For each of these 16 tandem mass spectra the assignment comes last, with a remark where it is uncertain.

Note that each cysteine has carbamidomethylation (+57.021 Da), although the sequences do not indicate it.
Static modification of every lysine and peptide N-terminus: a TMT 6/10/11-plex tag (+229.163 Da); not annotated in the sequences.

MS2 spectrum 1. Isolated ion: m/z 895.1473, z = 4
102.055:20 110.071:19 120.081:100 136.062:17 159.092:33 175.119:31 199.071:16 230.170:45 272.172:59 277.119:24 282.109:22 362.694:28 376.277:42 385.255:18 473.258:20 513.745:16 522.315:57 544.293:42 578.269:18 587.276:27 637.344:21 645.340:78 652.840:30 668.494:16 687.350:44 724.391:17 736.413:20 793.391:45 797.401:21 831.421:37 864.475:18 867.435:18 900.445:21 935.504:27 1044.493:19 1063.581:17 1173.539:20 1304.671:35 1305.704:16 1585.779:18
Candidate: GGEATWSGS[Phospho]EFEISFPDS[Phospho]PGSQAQVDHLPR, low, 60% / GGEATWS[Phospho]GSEFEISFPDS[Phospho]PGSQAQVDHLPR, very low, 30% / GGEATWSGSEFEIS[Phospho]FPDS[Phospho]PGSQAQVDHLPR, very low, 5%
Assigned peaks for the first candidate:
120.08 immonium F
645.34 b5+
272.17 y2+
522.32 y4+
230.17 whole tag
793.39 y15-H3PO4++
687.35 y13-H3PO4++
544.29 b4+
831.42 b6+
1304.67 y12+
159.09 immonium W
175.12 y1+
652.84 y12++
935.50 y8+
277.12 internal-EF
900.45 b7-H2O+
637.34 y5+
473.26 b3+
102.06 immonium E
736.41 y6+
1173.54 b10-H3PO4+
110.07 immonium H
1044.49 b9-H3PO4+
1585.78 y15-H3PO4+
385.26 y3+
864.48 y7+

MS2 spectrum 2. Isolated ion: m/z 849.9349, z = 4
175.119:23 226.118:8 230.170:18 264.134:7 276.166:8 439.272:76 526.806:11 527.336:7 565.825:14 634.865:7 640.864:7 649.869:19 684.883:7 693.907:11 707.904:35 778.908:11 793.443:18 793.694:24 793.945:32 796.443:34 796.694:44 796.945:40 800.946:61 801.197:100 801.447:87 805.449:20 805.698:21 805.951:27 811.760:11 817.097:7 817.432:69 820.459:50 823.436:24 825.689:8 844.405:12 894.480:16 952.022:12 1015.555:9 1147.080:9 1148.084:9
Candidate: AATATRPPGPPPAPQPPS[Phospho]PAPSS[Phospho]PPRPALAR, moderate, 75% / AATATRPPGPPPAPQPPS[Phospho]PAPS[Phospho]SPPRPALAR, very low, 10%
Assigned peaks for the first candidate:
439.27 y8++
820.46 b15++
707.90 b13++
175.12 y1+
649.87 y13-H3PO4++
230.17 whole tag
565.83 y11-H3PO4++
952.02 b18-H3PO4++
526.81 b9++

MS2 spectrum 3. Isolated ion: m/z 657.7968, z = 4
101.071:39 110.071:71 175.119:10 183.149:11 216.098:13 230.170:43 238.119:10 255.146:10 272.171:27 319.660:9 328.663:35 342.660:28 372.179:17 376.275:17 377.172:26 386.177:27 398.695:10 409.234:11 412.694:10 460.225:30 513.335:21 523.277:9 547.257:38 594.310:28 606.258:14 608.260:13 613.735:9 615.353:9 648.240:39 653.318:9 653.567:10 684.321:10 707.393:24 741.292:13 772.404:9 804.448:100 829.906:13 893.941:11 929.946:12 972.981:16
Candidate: M[Oxidation]CS[Phospho]PSHSNSPASQQPLANHPR, moderate, 80% / M[Oxidation]CSPSHSNS[Phospho]PASQQPLANHPR, very low, 5% / M[Oxidation]CSPS[Phospho]HSNSPASQQPLANHPR, very low, 5%
Assigned peaks for the first candidate:
804.45 y7+
110.07 immonium H
230.17 whole tag
101.07 immonium Q
648.24 b9-H2O++
594.31 y5+
272.17 y2+
707.39 y6+
606.26 b3-H3PO4+
608.26 b9-H3PO4++
741.29 b11++
216.10 internal-SQ
409.23 y3+
175.12 y1+
255.15 y2-NH3+
523.28 y4+
613.74 b8++

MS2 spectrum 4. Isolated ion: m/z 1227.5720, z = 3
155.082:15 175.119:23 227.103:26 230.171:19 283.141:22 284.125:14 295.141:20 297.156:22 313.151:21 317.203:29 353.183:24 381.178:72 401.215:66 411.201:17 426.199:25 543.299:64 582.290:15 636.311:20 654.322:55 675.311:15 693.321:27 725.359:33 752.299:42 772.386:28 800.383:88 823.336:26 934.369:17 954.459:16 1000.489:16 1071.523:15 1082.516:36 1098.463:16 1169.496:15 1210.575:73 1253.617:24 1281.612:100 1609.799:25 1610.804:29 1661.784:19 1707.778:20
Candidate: SPEPCPGQQAPGPEPSQPAQELAFQAPSS[Phospho]PER, high, 85% / SPEPCPGQQAPGPEPSQPAQELAFQAPS[Phospho]SPER, very low, 5%
Assigned peaks for the first candidate:
1281.61 b10+
800.38 b5+
1210.58 b9+
381.18 internal-PGPE
401.22 y3+
543.30 b3+
654.32 y6-H3PO4+
752.30 y6+
1082.52 b8+
725.36 y7-H3PO4+
1610.80 y15-H3PO4+ M+1
317.20 b1+
772.39 a5+
823.34 y7+
227.10 internal-PE
1609.80 y15-H3PO4+
426.20 internal-PAQE
1253.62 a10+
175.12 y1+
283.14 internal-PGQ
297.16 internal-QAP
313.15 internal-PSQ
1707.78 y15+
295.14 internal-PSQ-H2O
230.17 whole tag
1661.78 b14+
934.37 y8-NH3+
411.20 internal-PGQQ
1098.46 y9+
1000.49 y9-H3PO4+
954.46 b7+
1169.50 y10+
155.08 internal-PG
1071.52 y10-H3PO4+
284.13 internal-GPE

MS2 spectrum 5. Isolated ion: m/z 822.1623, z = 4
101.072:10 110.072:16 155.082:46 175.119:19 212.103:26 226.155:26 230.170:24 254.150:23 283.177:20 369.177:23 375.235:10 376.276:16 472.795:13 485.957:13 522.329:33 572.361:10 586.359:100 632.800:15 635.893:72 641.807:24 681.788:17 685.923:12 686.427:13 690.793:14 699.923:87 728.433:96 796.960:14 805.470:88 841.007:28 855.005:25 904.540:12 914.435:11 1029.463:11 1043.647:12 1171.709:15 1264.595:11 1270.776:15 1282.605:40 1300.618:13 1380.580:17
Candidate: DKELVQVQGPGVVPGVDNES[Phospho]ASS[Phospho]SIR, very low, 35% / DKELVQVQGPGVVPGVDNES[Phospho]AS[Phospho]SSIR, very low, 25% / DKELVQVQGPGVVPGVDNESAS[Phospho]S[Phospho]SIR, very low, 20%
Assigned peaks for the first candidate:
586.36 b6++
728.43 b9++
805.47 b11++
699.92 b8++
635.89 b7++
155.08 internal-GP
522.33 b5++
212.10 internal-GPG
855.01 b12++
230.17 whole tag
254.15 internal-PGV
369.18 internal-PGVD
175.12 y1+
1380.58 y13-H3PO4+
1171.71 b6+
1270.78 b7+
796.96 b11-NH3++
690.79 y13-H3PO4++
472.80 b4++
1043.65 b5+
904.54 b13++
375.24 y3+
101.07 immonium Q

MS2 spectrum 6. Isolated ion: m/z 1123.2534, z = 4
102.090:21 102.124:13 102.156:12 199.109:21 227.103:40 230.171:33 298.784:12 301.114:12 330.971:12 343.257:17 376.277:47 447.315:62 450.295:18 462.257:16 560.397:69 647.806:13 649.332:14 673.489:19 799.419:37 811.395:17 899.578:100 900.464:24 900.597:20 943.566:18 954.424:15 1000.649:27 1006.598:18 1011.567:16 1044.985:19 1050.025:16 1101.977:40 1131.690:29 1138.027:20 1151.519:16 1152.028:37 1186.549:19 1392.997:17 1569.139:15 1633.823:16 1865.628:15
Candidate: IDEPDTPYHNM[Oxidation]IGDDEDVCSDS[Phospho]EGNEVMTPEILAK, low, 45% / IDEPDTPYHNM[Oxidation]IGDDEDVCS[Phospho]DSEGNEVMTPEILAK, low, 40%
Assigned peaks for the first candidate:
899.58 y6+
560.40 y3+
447.32 y2+
376.28 y1+
1101.98 b17++
227.10 internal-EP
1152.03 b18++ M+1
799.42 b5+
230.17 whole tag
1131.69 y8+
1000.65 y7+
900.46 b6+
199.11 internal-TP
673.49 y4+
450.30 y6++
343.26 b1+
1151.52 b18++
649.33 b9++
301.11 internal-EGN

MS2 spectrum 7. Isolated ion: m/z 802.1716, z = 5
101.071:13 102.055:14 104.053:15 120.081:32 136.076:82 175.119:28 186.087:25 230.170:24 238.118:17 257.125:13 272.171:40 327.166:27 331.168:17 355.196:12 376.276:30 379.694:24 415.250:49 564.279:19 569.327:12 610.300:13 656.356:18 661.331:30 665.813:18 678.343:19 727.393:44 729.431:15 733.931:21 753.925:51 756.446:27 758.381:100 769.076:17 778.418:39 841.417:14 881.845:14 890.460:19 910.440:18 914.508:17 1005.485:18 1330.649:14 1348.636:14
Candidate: GQPGSAYDGTGQPSAAYLSMSQGAVANANST[Phospho]PPPYER, moderate, 75% / GQPGSAYDGTGQPSAAYLSMSQGAVANANS[Phospho]TPPPYER, very low, 10%
Assigned peaks for the first candidate:
758.38 y6+
136.08 immonium Y
415.25 b2+
727.39 b6+
661.33 y5+
175.12 y1+
327.17 internal-PSAA
186.09 internal-GQ
230.17 whole tag
379.69 y6++
890.46 b7+
564.28 y4+
1005.49 b8+
656.36 b5+
331.17 y5++
104.05 immonium M
841.42 y7-H3PO4+
1348.64 b12+
102.06 immonium E
101.07 immonium Q
257.13 internal-QGA
569.33 b4+

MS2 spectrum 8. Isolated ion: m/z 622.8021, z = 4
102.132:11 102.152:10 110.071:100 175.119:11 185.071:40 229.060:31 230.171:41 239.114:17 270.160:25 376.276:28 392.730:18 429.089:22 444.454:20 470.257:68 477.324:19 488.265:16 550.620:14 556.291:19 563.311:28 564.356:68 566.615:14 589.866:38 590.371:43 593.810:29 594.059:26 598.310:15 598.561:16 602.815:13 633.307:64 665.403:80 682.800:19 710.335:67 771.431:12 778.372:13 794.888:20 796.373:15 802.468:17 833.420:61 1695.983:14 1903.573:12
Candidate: GGGSPPRDDS[Phospho]QPPEHTSTK, low, 60% / GGGS[Phospho]PPRDDSQPPEHTSTK, very low, 25%
Assigned peaks for the first candidate:
110.07 immonium H
665.40 y4+
564.36 y3+
470.26 b4-H2O+
633.31 b11-H3PO4++
230.17 whole tag
563.31 y8++
376.28 y1+
794.89 b14-H3PO4++
477.32 y2+
392.73 y5-H2O++
239.11 internal-HT
802.47 y5+
598.56 p-H3PO4++++ M+1
488.27 b4+
598.31 p-H3PO4++++

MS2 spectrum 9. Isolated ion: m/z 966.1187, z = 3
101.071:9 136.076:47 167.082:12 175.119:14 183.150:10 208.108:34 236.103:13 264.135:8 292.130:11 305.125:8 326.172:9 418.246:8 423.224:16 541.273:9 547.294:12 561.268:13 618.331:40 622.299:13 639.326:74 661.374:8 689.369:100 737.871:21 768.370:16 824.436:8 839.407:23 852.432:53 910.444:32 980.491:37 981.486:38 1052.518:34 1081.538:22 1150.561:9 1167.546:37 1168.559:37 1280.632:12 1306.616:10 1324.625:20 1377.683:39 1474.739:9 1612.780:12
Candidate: ESTAAYQTSSS[Phospho]PPIDAAAAEPYGFR, moderate, 80% / ESTAAYQTSS[Phospho]SPPIDAAAAEPYGFR, very low, 10% / ESTAAYQTS[Phospho]SSPPIDAAAAEPYGFR, very low, 5%
Assigned peaks for the first candidate:
689.37 b5+
639.33 y5+
852.43 b6+
136.08 immonium Y
618.33 b4+
1377.68 y13+
981.49 y9+
980.49 b7+
1168.56 y11+ M+1
1167.55 y11+
1052.52 y10+
910.44 y8+
839.41 y7+
1081.54 b8+
737.87 y14++
1324.63 b11-H3PO4+
768.37 y6+
423.22 internal-PPID
175.12 y1+
622.30 y5-NH3+
547.29 b3+
1280.63 y12+
292.13 internal-YQ
1474.74 y14+
101.07 immonium Q
1150.56 b9-H2O+
326.17 internal-PID
661.37 a5+
418.25 a2+
264.14 internal-YQ-CO
824.44 a6+

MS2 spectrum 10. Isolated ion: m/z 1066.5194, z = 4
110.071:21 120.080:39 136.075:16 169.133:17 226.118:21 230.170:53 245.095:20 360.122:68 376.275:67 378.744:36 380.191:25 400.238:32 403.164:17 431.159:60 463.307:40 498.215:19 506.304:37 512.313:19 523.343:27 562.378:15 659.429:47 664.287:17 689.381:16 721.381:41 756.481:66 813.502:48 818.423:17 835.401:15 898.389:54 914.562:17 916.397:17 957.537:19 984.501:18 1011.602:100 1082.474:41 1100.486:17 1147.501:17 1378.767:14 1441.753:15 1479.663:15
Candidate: TS[Phospho]PSSFPSPGPQPSGPSWTATFDPVPM[Oxidation]DAPTGPPVSK, moderate, 80% / T[Phospho]SPSSFPSPGPQPSGPSWTATFDPVPM[Oxidation]DAPTGPPVSK, very low, 5%
Assigned peaks for the first candidate:
1011.60 y8+
360.12 internal-PM[Oxidation]D
376.28 y1+
756.48 y5+
431.16 internal-PM[Oxidation]DA
898.39 b6-H2O+
230.17 whole tag
813.50 y6+
659.43 y4+
721.38 y12++
1082.47 b8-H2O+
463.31 y2+
120.08 immonium F
506.30 y8++
378.74 y5++
400.24 b2-H3PO4+
380.19 internal-PGPQ
226.12 internal-PQ
245.10 internal-PM[Oxidation]
498.22 b2+
1100.49 b8+
664.29 b4-H2O+
916.40 b6+
818.42 b6-H3PO4+
689.38 y12-CH4SO++
1479.66 b12+
1441.75 y12+
562.38 y3+

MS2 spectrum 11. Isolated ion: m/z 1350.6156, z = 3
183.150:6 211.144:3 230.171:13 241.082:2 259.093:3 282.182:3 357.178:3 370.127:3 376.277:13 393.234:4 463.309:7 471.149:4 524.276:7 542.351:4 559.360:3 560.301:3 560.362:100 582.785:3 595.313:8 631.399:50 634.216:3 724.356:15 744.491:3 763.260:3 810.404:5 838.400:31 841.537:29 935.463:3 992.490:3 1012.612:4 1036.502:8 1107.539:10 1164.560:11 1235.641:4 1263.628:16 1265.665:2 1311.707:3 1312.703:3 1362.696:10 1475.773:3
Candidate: YMAENPTAGVVQEEEEDNLEYDS[Phospho]DGNPIAPSK, moderate, 65% / YMAENPTAGVVQEEEEDNLEY[Phospho]DSDGNPIAPSK, very low, 30%
Assigned peaks for the first candidate:
560.36 y3+
631.40 y4+
838.40 b5+
841.54 y6+
1263.63 b10+
724.36 b4+
230.17 whole tag
376.28 y1+
1164.56 b9+
1362.70 b11+
1107.54 b8+
595.31 b3+
1036.50 b7+
524.28 b2+
463.31 y2+
183.15 internal-PI-CO
810.40 a5+
393.23 b1+
1235.64 a10+
542.35 y3-H2O+
211.14 internal-PI
744.49 y5+
259.09 internal-EE
282.18 internal-PIA
357.18 internal-VQE
241.08 internal-EE-H2O

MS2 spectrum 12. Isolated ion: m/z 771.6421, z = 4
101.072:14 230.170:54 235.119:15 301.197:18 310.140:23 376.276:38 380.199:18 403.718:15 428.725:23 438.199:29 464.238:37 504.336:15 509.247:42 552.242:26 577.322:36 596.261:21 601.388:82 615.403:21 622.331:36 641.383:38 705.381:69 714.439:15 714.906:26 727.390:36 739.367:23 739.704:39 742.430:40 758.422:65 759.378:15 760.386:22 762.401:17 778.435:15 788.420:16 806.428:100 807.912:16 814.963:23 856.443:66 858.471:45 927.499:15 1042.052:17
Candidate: SM[Oxidation]LQTPPDQNLSGSKS[Phospho]PCPQK, high, 95%
Assigned peaks:
806.43 b5+
601.39 y3+
705.38 b4+
758.42 y10-H3PO4++
230.17 whole tag
858.47 y5+
742.43 b5-CH4SO+
641.38 b4-CH4SO+
376.28 y1+
464.24 b2+
577.32 b3+
438.20 internal-PPDQ
714.91 y9-H3PO4++
552.24 internal-PPDQN
310.14 internal-PPD
814.96 y11-H3PO4++
301.20 y3++
1042.05 y15-H3PO4++
788.42 b5-H2O+
778.44 a5+
927.50 y6-H3PO4+
504.34 y2+
101.07 immonium Q

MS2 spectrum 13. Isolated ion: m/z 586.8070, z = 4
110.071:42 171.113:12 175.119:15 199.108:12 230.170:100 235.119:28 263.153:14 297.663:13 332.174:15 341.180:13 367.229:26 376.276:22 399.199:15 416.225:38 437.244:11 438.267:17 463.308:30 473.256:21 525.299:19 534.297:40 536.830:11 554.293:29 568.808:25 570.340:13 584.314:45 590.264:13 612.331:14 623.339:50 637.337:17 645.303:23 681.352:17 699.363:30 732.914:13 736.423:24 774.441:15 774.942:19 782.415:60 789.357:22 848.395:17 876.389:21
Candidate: HASSSPES[Phospho]LKPTPAPGSR, low, 60% / HASSS[Phospho]PESLKPTPAPGSR, very low, 30% / HASS[Phospho]SPESLKPTPAPGSR, very low, 5%
Assigned peaks for the first candidate:
230.17 whole tag
782.42 y8+
584.31 y6+
110.07 immonium H
416.23 y4+
699.36 b5+
367.23 b1+
525.30 b3+
774.94 y13-H3PO4++ M+1
681.35 b5-H2O+
438.27 b2+
175.12 y1+
774.44 y13-H3PO4++
399.20 y4-NH3+
612.33 b4+
263.15 b3++
570.34 y9++
297.66 b4-H2O++
732.91 b10-H3PO4++
341.18 b5-H2O++
199.11 internal-PT
171.11 internal-PT-CO

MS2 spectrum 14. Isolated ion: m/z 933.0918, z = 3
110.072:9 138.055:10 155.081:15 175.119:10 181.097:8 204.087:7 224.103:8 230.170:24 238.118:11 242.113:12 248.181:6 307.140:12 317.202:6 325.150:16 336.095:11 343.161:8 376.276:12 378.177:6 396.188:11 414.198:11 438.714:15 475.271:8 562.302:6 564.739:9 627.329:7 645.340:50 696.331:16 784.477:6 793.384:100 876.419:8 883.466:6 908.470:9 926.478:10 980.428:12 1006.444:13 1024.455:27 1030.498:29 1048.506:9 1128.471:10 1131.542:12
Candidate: SGTST[Phospho]PTTPGSTAITPGT[Phospho]PPSYSSR, moderate, 80%
Assigned peaks:
793.38 y7+
645.34 b5-H3PO4+
1030.50 y10-H3PO4+
1024.46 b8-H2O+
230.17 whole tag
696.33 y6+
155.08 internal-PG
438.71 y8-H3PO4++
1131.54 y11-H3PO4+
242.11 internal-PGS
414.20 internal-PGSTA
336.10 internal-PGT[Phospho]
175.12 y1+
1128.47 y10+
564.74 y10++
876.42 y8-H3PO4+
343.16 internal-TPGS
475.27 b3+
224.10 internal-PGS-H2O
317.20 b1+
562.30 b4+

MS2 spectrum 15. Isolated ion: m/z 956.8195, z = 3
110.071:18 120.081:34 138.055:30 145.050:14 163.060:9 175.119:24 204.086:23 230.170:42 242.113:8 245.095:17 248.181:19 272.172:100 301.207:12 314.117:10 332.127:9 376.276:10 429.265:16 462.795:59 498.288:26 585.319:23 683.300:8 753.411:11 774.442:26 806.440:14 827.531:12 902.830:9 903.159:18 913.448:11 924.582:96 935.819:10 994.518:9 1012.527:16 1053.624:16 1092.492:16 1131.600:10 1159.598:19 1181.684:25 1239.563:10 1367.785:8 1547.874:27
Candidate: AQS[Phospho]SPASATFPM[Oxidation]SVQEPPTKPR, low, 55% / AQSS[Phospho]PASATFPM[Oxidation]SVQEPPTKPR, low, 40%
Assigned peaks for the first candidate:
272.17 y2+
924.58 y6+
462.80 y6++
230.17 whole tag
120.08 immonium F
1547.87 y12-CH4SO+
498.29 b3-H3PO4+
774.44 y12-CH4SO++
1181.68 y8+
175.12 y1+
585.32 b4-H3PO4+
1159.60 b10-H3PO4+
245.10 internal-PM[Oxidation]
1092.49 b9-H2O+
1053.62 y7+
1012.53 b9-H3PO4+
429.27 b2+
806.44 y12++
827.53 y5+
301.21 b1+
753.41 b6-H3PO4+
1239.56 b10-H2O+
314.12 internal-PM[Oxidation]S-H2O
332.13 internal-PM[Oxidation]S
683.30 b4+
1367.79 y10+

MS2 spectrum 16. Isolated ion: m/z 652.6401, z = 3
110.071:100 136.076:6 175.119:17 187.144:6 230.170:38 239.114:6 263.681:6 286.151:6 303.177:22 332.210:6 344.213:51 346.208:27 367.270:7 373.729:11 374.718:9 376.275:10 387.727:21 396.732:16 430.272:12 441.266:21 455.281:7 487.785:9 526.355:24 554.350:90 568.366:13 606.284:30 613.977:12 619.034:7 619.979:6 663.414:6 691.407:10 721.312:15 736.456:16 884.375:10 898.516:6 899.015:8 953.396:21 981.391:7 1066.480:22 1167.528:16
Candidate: NPLHTLS[Phospho]YDSSEQR, very high, 99%
Assigned peaks:
110.07 immonium H
554.35 b3+
344.21 b1+
230.17 whole tag
606.28 y5+
346.21 b4++
526.36 a3+
1066.48 y9-H3PO4+
303.18 y2+
953.40 y8-H3PO4+
441.27 b2+
387.73 b5-H2O++
175.12 y1+
396.73 b5++
1167.53 y10-H3PO4+
721.31 y6+
691.41 b4+
884.38 y7+
487.79 b7-H3PO4++
619.98 p-H3PO4+++
136.08 immonium Y
663.41 a4+
239.11 internal-HT
286.15 y2-NH3+

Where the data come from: Sample source (organism): Rattus norvegicus. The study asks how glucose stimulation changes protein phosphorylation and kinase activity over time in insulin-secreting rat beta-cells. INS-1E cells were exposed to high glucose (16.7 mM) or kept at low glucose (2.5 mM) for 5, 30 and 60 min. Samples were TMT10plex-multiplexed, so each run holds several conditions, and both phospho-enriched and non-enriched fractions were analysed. Protein cleavage by trypsin. Instrument = LTQ Orbitrap Elite.